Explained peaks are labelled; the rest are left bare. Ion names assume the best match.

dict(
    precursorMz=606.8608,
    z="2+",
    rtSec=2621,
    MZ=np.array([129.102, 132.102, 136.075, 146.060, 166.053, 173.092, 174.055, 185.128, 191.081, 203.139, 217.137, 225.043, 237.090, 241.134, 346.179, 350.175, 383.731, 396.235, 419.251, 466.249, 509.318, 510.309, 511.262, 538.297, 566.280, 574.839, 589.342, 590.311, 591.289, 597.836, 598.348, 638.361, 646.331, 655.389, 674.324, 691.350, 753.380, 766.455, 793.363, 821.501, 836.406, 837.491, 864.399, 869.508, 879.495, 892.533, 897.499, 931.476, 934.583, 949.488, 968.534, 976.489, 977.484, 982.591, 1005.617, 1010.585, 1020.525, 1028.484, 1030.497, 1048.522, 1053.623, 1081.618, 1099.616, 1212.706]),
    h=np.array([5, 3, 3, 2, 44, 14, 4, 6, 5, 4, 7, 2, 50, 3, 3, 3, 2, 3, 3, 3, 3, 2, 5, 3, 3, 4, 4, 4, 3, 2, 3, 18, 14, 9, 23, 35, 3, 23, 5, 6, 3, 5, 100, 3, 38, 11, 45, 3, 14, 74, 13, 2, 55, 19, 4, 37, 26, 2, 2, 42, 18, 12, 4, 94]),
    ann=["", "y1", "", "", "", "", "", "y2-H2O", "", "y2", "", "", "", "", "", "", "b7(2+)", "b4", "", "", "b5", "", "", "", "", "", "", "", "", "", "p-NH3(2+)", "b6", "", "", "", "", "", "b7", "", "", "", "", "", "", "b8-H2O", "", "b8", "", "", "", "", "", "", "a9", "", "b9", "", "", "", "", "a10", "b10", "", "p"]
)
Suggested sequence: RPAALEKMIAL
Conf.: 0.99
Calculated mass: 1211.7060 Da | Precursor mass error: +0.9 ppm | Intensity explained: 34% | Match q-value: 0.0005

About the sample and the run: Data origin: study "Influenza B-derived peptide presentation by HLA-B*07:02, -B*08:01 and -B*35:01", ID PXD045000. The sample comes from Homo sapiens. Recorded for this sample: strain: C1R.B*07:02; material: B-lymphoblastoid cells; genotype: transfected with HLA-B*07:02; treatment: uninfected; extract: HLA class I peptides immunopurified with W6/32 antibody; fraction: pool 5. Digestion enzyme: none used. The data come from Q Exactive.